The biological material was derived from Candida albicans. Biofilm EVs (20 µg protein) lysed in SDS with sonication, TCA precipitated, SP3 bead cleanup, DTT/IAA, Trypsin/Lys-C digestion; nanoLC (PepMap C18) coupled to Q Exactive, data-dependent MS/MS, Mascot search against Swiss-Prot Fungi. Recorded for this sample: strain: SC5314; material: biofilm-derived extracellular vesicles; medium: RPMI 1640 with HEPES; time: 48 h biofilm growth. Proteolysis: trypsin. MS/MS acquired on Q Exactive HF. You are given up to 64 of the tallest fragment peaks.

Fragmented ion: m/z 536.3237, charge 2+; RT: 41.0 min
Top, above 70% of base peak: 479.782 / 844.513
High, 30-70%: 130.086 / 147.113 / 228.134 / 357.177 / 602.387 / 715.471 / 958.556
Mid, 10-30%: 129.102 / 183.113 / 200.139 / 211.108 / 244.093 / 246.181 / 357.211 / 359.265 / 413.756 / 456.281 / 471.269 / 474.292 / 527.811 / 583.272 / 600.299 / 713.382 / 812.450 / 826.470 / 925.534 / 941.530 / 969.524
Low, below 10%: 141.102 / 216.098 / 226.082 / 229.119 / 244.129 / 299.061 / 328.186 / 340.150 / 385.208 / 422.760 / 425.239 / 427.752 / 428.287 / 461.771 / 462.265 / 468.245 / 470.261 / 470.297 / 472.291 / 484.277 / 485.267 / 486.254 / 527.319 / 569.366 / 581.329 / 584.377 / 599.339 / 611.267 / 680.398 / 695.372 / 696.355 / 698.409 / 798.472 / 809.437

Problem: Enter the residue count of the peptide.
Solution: It contains 9 residues.

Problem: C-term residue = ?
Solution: Lysine, written K.

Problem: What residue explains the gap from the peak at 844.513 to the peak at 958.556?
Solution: Observed difference: 114.043. Matching residue: asparagine (N). Residue mass: 114.043.

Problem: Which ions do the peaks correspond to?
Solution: 479.782: y8++; 844.513: y7; 958.556: y8; 715.471: y6; 357.177: b3; 147.113: y1; 228.134: b2; 602.387: y5; 130.086: y1-NH3; 713.382: b6; 129.102: y1-H2O; 474.292: y4; 244.093: NE internal; 456.281: y4-H2O; 359.265: y3; 471.269: y8-NH3++; 941.530: y8-NH3; 413.756: y7-H2O++; 211.108: b2-NH3; 527.811: parent-NH3++; 246.181: y2; 826.470: b7; 925.534: b8; 200.139: a2; 357.211: IKD internal; 340.150: b3-NH3; 216.098: NE-CO internal; 696.355: b6-NH3; 470.261: b4; 422.760: y7++; 226.082: NE-H2O internal; 244.129: KD internal; 581.329: b5-NH3; 229.119: DL internal; 486.254: EIKD internal; 328.186: DLV internal; 470.297: IKDL internal; 695.372: b6-H2O; 798.472: a7; 527.319: parent-H2O++; 584.377: y5-H2O; 809.437: b7-NH3

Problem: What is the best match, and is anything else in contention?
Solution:
1) INEIKDLVK, 99%

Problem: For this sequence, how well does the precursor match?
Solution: The deviation from the calculated m/z of 536.3241 is -0.7 ppm.

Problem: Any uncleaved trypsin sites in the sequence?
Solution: 1 altogether: after K5.

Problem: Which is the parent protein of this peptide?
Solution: Glucan 1,3-beta-glucosidase BGL2 (BGL2, Q5AMT2), residues 135 to 143.